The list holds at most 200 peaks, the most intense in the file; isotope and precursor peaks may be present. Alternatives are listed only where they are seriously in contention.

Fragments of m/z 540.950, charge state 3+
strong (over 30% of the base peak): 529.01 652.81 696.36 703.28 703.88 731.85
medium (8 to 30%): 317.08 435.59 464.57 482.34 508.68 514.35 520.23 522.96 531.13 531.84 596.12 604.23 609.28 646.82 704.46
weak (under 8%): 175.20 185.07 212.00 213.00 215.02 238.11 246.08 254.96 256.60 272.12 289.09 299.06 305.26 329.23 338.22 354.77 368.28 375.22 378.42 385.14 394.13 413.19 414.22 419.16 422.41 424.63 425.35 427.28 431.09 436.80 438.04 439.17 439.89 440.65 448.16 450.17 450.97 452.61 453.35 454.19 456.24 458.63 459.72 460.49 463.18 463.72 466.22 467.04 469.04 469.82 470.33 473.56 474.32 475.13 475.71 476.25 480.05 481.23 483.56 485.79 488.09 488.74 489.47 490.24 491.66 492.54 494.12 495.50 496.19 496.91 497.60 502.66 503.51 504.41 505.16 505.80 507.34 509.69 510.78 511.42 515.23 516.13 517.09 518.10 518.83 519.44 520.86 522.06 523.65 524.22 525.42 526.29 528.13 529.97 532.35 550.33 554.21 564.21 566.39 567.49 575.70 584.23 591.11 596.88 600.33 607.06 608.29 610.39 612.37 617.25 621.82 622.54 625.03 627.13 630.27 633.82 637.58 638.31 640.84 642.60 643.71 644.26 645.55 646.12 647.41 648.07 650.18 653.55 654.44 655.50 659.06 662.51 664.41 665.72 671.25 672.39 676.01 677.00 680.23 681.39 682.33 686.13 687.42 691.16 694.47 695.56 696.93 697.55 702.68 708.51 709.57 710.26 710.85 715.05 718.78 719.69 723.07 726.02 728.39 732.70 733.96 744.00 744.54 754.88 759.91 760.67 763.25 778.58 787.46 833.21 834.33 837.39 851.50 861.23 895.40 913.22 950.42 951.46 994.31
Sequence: GTASPGTVIEVPHAER
Probability correct: 99%
Modified residues: none
Elemental formula: C69H113N21O24
Calculated monoisotopic mass: 1619.8267 Da
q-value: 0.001
Residues the ladder does not order: G1-T2, G6-V8, E10-V11, P12-R16
Marked peaks:
b(4) 317.08
y(12)+++ 435.59
y(13)+++ 464.57
y(11)++ 604.23
y(5) 609.28
y(5) isotope 610.39
y(12)++ 652.81
b(8) 671.25
b(8) isotope 672.39
y(13)++ 696.36
y(14)++ 731.85
y(7) 837.39
y(8) 950.42
y(8) isotope 951.46

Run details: Organisms in this study: Halobacterium salinarum and Homo sapiens. The study monitors systematic precursor mass shifts in high-resolution LC-MS/MS proteomics data, using tryptic digests of Halobacterium salinarum NRC-1 lysates, including a gas vesicle-depleted lysate, and human lung adenocarcinoma cell line lysates. This run is a gas vesicle-depleted lysate of H. salinarum NRC-1. The proteins were cleaved with trypsin. For these measurements the instrument was LTQ Orbitrap and fragmentation was done by CID. Fragment tolerance: 0.5 m/z.